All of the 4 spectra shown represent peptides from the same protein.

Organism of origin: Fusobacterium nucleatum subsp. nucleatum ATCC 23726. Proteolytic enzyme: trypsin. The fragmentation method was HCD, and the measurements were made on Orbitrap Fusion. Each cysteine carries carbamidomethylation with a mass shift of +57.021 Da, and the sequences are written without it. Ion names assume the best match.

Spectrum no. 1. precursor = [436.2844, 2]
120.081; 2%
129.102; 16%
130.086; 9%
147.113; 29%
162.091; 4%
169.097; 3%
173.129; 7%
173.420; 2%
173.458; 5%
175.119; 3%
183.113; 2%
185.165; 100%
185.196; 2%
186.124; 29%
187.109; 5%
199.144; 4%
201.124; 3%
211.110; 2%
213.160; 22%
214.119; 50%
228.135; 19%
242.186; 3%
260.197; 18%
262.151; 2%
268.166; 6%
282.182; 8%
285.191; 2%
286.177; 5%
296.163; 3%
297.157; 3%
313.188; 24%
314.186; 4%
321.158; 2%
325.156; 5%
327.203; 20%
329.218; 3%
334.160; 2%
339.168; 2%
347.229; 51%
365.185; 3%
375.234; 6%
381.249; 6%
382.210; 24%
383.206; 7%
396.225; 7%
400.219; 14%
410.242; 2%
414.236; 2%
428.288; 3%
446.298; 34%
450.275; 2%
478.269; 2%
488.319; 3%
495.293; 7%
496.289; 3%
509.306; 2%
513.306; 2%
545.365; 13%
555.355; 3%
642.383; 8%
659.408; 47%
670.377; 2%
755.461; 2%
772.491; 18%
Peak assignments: 147.113 [y1]; 260.197 [y2]; 347.229 [y3]; 446.298 [y4]; 545.365 [y5]; 659.408 [y6]; 772.491 [y7]; 213.160 [b2]; 327.203 [b3]; 129.102 [y1-H2O]; 130.086 [y1-NH3]; 242.186 [y2-H2O]; 329.218 [y3-H2O]; 428.288 [y4-H2O]; 642.383 [y6-NH3]; 755.461 [y7-NH3]; 185.165 [a2]; 169.097 [int. VS-H2O]; 173.129 [int. SI-CO]; 183.113 [int. SI-H2O]; 186.124 [int. NV-CO]; 187.109 [int. VS]; 199.144 [int. VV]; 201.124 [int. SI]; 214.119 [int. NV]; 228.135 [int. LN]; 268.166 [int. VVS-H2O]; 286.177 [int. VVS]; 313.188 [int. NVV]; 400.219 [int. NVVS]
Call: VLNVVSIK
Match confidence: 99%

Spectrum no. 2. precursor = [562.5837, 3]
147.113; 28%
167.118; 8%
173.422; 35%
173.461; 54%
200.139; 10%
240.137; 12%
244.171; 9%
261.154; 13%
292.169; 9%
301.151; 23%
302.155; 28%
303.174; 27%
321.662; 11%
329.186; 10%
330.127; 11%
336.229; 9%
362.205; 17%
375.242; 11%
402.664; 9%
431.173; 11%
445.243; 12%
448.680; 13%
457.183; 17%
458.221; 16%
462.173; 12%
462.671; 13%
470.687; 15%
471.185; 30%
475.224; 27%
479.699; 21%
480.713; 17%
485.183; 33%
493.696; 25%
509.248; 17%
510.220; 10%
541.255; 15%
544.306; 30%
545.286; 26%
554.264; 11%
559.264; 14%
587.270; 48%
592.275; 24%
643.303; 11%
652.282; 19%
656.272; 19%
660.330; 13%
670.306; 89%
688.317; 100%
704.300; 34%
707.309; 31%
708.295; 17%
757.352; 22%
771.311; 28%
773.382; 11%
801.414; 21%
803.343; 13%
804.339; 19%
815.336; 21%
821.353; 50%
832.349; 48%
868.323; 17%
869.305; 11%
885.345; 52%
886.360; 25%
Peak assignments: 147.113 [y1]; 261.154 [y2]; 362.205 [y3]; 509.248 [y4]; 656.272 [y5]; 771.311 [y6]; 885.345 [y7]; 329.186 [b3]; 458.221 [b4]; 587.270 [b5]; 688.317 [b6]; 801.414 [b7]; 445.243 [y4-CH4SO]; 592.275 [y5-CH4SO]; 707.309 [y6-CH4SO]; 821.353 [y7-CH4SO]; 868.323 [y7-NH3]; 240.137 [b2-H2O]; 670.306 [b6-H2O]; 704.300 [b12-H2O²⁺]; 541.255 [prec-CH4SO³⁺]
Call: KEAEETLNDM[+15.9949]M[+15.9949]TNK
Match confidence: 99%

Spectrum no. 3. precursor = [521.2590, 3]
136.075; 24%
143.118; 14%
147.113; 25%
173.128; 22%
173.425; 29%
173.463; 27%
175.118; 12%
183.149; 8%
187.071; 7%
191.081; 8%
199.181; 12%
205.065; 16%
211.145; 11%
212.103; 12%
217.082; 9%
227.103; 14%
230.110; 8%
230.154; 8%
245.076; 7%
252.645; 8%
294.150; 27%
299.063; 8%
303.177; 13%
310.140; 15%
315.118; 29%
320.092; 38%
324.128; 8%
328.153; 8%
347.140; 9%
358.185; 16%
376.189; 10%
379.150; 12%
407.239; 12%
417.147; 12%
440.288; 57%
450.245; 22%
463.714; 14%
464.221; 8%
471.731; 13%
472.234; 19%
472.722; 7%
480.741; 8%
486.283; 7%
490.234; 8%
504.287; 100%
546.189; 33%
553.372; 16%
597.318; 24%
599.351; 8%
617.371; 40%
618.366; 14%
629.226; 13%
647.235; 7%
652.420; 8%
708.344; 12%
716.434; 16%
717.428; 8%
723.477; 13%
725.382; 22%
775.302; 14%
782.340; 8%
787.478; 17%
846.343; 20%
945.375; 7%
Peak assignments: 147.113 [y1]; 294.150 [y2]; 407.239 [y3]; 504.287 [y4]; 252.645 [y4²⁺]; 617.371 [y5]; 716.434 [y6]; 787.478 [y7]; 205.065 [b2]; 320.092 [b3]; 417.147 [b4]; 546.189 [b5]; 647.235 [b6]; 775.302 [b7]; 846.343 [b8]; 440.288 [y4-CH4SO]; 553.372 [y5-CH4SO]; 723.477 [y7-CH4SO]; 629.226 [b6-H2O]; 310.140 [int. PET-H2O]; 328.153 [int. PET]
Call: M[+15.9949]GDPETQAVLPLM[+15.9949]K
Match confidence: 99%

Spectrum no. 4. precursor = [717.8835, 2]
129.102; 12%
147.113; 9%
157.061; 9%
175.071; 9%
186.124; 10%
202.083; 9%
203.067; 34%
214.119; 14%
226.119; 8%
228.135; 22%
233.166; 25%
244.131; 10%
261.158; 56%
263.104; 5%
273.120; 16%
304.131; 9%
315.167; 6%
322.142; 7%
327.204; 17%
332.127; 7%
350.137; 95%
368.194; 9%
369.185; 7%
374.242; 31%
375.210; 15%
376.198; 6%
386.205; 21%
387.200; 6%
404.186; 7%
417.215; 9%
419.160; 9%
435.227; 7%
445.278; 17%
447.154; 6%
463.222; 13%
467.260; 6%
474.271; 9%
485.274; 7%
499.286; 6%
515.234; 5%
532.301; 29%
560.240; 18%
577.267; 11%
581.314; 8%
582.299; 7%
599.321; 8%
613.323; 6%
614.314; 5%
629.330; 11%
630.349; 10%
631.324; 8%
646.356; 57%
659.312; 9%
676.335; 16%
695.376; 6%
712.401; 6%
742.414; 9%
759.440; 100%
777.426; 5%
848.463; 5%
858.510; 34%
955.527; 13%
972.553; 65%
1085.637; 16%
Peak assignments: 147.113 [y1]; 261.158 [y2]; 374.242 [y3]; 445.278 [y4]; 646.356 [y6]; 759.440 [y7]; 858.510 [y8]; 972.553 [y9]; 1085.637 [y10]; 203.067 [b2]; 350.137 [b3]; 463.222 [b4]; 577.267 [b5]; 676.335 [b6]; 129.102 [y1-H2O]; 244.131 [y2-NH3]; 629.330 [y6-NH3]; 315.167 [y6-NH3²⁺]; 742.414 [y7-NH3]; 955.527 [y9-NH3]; 332.127 [b3-H2O]; 560.240 [b5-NH3]; 659.312 [b6-NH3]; 175.071 [a2]; 322.142 [a3]; 435.227 [a4]; 186.124 [int. NV-CO]; 202.083 [int. NS]; 214.119 [int. NV]; 228.135 [int. LN]; 263.104 [int. DF]; 273.120 [int. NSA]; 327.204 [int. LNV]; 386.205 [int. INSA]; 474.271 [int. FLNV]
Call: SDFLNVINSALNK
Match confidence: 99%

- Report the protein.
  Phosphoribosylamine--glycine ligase (purD, Q8REV7).

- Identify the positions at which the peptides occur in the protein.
  KEAEETLNDMMTNK (160-173), MGDPETQAVLPLMK (288-301), SDFLNVINSALNK (302-314), VLNVVSIK (382-389).

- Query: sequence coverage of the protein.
  That is 49 of 426 residues, so 12%.